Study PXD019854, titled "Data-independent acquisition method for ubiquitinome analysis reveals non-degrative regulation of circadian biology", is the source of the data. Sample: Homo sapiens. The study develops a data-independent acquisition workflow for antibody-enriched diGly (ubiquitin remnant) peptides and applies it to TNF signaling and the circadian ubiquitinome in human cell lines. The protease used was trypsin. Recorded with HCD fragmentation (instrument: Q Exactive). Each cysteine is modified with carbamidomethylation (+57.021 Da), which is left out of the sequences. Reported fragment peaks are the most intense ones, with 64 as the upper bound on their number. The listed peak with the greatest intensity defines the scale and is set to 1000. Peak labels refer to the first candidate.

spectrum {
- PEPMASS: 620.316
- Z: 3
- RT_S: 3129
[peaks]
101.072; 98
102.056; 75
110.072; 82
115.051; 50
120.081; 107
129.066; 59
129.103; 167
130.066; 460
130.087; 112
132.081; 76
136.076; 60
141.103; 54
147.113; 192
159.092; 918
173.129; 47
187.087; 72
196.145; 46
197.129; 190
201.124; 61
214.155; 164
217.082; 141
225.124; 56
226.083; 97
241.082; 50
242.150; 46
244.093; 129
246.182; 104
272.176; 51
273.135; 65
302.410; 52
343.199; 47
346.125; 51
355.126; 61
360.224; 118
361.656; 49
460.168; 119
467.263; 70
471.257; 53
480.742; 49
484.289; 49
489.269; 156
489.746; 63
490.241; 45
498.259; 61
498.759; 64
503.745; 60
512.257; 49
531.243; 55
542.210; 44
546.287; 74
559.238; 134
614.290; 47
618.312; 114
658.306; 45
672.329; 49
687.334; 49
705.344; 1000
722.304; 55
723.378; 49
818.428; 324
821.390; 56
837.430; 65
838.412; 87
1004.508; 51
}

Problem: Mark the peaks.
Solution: 101.072 is a1 | 102.056 is immonium E | 129.103 is y1-H2O | 130.087 is y1-NH3 | 147.113 is y1 | 159.092 is immonium W | 173.129 is int(LS-CO) | 201.124 is int(LS) | 214.155 is a2 | 217.082 is int(SE) | 225.124 is b2-NH3 | 226.083 is int(EN-H2O) | 242.150 is b2 | 244.093 is int(EN) | 246.182 is y2 | 343.199 is y3-NH3 | 346.125 is int(SEE) | 360.224 is y3 | 460.168 is int(SEEN) | 467.263 is b3-NH3 | 471.257 is y4-H2O | 484.289 is b3 | 489.269 is y4 | 512.257 is b7-H2O^2 | 614.290 is int(K[+114.0429]QEN) | 618.312 is y5 | 687.334 is y6-H2O | 705.344 is y6 | 723.378 is b5-H2O | 818.428 is y7 | 837.430 is b6-H2O | 838.412 is b6-NH3 | 1004.508 is y8

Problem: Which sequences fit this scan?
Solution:
#1 QLK[+114.0429]QENWLSEENVK 0.99

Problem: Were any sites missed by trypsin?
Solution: None present.